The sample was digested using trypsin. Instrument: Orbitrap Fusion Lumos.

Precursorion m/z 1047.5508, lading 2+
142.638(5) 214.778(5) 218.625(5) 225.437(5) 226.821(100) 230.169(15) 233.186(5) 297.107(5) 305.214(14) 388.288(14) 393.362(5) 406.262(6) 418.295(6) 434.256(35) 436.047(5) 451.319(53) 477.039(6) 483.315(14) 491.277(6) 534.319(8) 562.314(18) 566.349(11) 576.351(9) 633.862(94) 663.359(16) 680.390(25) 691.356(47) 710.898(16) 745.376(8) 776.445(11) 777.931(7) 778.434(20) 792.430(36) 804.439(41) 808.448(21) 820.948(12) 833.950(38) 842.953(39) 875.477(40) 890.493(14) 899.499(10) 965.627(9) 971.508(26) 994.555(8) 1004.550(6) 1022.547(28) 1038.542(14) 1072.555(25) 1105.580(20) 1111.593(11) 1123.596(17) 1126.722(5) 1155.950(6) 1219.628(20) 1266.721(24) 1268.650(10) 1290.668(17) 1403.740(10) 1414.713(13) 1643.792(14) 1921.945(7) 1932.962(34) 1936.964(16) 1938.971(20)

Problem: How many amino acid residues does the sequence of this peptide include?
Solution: 13 amino acid residues.

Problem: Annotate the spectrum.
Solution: y1 at 451.32 | y2 at 566.35 | y3 at 680.39 | y4 at 808.45 | y5 at 971.51 | y6 at 1072.56 | y7 at 1219.63 | y8 at 1290.67 | y9 at 1403.74 | b1 at 434.26 | b2 at 491.28 | b3 at 562.31 | b4 at 691.36 | b5 at 804.44 | b6 at 875.48 | b7 at 1022.55 | b8 at 1123.60 | b10 at 1414.71 | b12 at 1643.79 | y3-NH3 at 663.36 | b8-H2O at 1105.58 | b9-H2O at 1268.65 | a1 at 406.26 | a3 at 534.32 | a5 at 776.45 | a7 at 994.56 | precursor-H2O++ at 1038.54 | whole tag at 305.21

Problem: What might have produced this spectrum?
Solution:
#1 (tmtpro)-EGAELAFTYQNDK(tmtpro) (almost certain, 99%)

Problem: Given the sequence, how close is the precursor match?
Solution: The theoretical m/z is 1047.5536, which gives an error of -2.7 ppm.

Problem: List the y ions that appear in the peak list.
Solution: y1, y2, y3, y4, y5, y6, y7, y8 and y9.

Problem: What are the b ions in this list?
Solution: b1, b2, b3, b4, b5, b6, b7, b8, b10 and b12.